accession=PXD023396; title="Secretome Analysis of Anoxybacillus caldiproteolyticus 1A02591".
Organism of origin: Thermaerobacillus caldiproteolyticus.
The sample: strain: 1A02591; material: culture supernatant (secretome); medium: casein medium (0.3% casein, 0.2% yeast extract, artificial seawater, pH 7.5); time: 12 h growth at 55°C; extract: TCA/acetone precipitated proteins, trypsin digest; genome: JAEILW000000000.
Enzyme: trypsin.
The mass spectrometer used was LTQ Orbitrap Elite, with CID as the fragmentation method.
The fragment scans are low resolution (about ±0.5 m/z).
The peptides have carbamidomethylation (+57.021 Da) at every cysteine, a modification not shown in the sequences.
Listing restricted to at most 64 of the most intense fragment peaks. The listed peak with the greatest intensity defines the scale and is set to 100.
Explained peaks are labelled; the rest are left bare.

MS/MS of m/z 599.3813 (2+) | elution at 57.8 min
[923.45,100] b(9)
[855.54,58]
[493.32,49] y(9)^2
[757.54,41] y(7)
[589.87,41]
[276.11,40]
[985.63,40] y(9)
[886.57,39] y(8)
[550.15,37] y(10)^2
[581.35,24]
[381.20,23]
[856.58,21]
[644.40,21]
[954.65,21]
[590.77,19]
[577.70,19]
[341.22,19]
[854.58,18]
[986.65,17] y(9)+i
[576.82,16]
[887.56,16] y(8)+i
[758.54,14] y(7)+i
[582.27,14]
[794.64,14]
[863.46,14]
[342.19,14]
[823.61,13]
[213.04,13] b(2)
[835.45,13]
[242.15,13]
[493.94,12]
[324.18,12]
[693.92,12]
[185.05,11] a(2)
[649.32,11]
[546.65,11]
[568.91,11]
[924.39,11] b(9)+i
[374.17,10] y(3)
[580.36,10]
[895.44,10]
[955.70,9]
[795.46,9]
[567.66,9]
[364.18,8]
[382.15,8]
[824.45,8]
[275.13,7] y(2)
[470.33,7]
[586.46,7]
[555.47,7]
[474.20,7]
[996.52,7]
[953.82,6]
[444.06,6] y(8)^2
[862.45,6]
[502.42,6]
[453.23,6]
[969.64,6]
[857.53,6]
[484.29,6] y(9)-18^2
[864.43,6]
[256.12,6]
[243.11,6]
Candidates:
1) VLVEGVNIVKK (high)
PTMs: none | Elemental formula: C55H100N14O15 | Precursor mass error: -1.0 ppm | Share of listed intensity explained: 39% | Backbone bonds with an ion: 6 of 10 | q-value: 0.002 | Observed mass: 1196.748 Da | Residues the ladder does not order: G5-I8